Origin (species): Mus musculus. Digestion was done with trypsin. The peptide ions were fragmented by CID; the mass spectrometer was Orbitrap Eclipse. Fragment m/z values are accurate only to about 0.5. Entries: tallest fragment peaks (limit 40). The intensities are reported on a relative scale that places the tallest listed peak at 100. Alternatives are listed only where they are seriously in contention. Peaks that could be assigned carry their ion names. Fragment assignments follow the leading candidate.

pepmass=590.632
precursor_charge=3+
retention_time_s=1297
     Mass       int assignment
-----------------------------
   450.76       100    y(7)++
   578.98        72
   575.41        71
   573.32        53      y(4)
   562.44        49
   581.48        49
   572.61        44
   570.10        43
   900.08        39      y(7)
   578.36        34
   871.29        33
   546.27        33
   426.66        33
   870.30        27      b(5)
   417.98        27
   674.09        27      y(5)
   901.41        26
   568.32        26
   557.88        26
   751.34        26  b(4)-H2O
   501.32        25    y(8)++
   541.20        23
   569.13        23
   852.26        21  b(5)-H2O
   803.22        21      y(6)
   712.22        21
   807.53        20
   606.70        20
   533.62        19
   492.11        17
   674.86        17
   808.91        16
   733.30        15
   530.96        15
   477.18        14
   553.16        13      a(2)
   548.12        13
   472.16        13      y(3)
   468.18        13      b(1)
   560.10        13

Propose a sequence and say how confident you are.
[TMTpro]-YLSTTPETTHC[Carbamidomethyl]R (confidence 0.99)